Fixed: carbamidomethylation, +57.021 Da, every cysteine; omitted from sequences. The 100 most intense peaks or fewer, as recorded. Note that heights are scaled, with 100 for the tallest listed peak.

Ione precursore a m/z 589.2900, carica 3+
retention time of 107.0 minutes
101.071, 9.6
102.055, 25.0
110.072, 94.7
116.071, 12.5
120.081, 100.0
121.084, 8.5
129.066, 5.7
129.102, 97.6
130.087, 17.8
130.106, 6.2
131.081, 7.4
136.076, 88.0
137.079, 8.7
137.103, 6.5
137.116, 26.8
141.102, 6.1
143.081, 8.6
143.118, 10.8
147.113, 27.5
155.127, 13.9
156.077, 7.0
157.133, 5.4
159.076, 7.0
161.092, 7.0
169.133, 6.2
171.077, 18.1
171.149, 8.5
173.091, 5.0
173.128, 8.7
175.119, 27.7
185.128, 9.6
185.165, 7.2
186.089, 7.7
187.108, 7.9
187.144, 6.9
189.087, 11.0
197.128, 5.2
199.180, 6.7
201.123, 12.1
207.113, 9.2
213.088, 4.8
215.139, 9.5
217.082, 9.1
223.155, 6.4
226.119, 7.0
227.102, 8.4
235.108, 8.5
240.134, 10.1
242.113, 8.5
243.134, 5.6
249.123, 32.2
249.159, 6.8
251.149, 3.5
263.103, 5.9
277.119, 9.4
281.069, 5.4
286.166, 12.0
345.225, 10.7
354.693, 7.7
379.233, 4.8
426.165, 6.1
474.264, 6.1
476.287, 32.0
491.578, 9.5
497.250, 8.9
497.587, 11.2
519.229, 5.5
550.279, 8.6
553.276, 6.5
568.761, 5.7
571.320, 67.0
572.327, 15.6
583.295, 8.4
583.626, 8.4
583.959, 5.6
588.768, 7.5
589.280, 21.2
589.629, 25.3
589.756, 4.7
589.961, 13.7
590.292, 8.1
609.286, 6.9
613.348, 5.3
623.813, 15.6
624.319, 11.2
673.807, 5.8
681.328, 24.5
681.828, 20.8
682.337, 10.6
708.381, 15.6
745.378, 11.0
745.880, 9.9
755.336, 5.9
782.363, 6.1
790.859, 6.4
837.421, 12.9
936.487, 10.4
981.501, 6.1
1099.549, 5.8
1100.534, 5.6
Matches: {"FEKN[Deamidated]FYVEHPEVAR": "99%"}
PTMs: deamidation on N4; Precursor error: +0.6 ppm; Intensity explained: 50%; Cleavages seen: 11 of 13; From protein: Probable ATP-dependent RNA helicase DDX17 (DDX17, Q92841); Residues: 130-143; Residues the ladder does not order: F1-E2, V12-A13
Peaks accounted for: 102.06 imm. E, 110.07 imm. H, 120.08 imm. F, 121.08 imm. F M+1, 136.08 imm. Y, 137.08 imm. Y M+1, 175.12 y1, 227.10 PE internal, 235.11 N[Deamidated]F-CO internal, 249.12 a2, 263.10 N[Deamidated]F internal, 277.12 b2, 286.17 y5++, 345.23 y3, 354.69 y6++, 426.17 N[Deamidated]FY internal, 474.26 y4, 497.25 y12+++, 497.59 y12+++ M+1, 550.28 y9++, 571.32 y5, 572.33 y5 M+1, 623.81 y10++, 624.32 y10++ M+1, 681.33 y11++, 681.83 y11++ M+1, 708.38 y6, 745.38 y12++, 745.88 y12++ M+1, 837.42 y7, 936.49 y8, 1099.55 y9

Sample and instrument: The sample was obtained from Homo sapiens. The sample: material: formalin-fixed paraffin-embedded tumor tissue; clinical group: diffuse large B-cell lymphoma; mixed: patient tumor and super-SILAC cell line standard; extract: tryptic peptides, strong anion exchange fractionation. Peptides were produced with trypsin as the protease. Acquired with HCD fragmentation.